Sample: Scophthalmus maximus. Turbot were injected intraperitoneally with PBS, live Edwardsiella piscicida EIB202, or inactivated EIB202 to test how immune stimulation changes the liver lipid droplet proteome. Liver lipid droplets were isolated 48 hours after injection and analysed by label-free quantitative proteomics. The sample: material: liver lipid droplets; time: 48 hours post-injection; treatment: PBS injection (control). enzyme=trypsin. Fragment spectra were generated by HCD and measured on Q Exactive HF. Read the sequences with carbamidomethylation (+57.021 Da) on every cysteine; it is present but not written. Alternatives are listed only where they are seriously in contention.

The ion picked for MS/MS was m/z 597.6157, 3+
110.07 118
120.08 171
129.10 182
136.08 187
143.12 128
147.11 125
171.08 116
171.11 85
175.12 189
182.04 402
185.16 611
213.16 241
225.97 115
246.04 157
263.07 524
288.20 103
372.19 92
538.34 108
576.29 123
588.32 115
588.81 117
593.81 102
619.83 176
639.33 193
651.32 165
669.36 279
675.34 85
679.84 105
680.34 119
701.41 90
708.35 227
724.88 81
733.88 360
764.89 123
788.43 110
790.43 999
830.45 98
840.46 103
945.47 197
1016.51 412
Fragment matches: 110.07 -> immonium H, 136.08 -> immonium Y, 175.12 -> y1, 263.07 -> b2, 288.20 -> y2, 538.34 -> y4, 593.81 -> y10^2+, 651.32 -> y11^2+, 679.84 -> y12^2+, 680.34 -> y12^2+ M+1, 701.41 -> y5, 708.35 -> y13^2+, 764.89 -> y14^2+, 830.45 -> y6, 945.47 -> y7, 1016.51 -> y8
Possible sequences: {"DM[Oxidation]LGGN[Deamidated]GIADEYHIIR": "high"}
Elemental formula: C76H119N21O27S
Monoisotopic mass: 1789.8305 Da
Mass error: -2.9 ppm
Explained intensity: 36%
Backbone bonds with an ion: 12 of 15
Neutral mass: 1789.825 Da
Residues the ladder does not order: D1-M2, G7-I8, H13-I14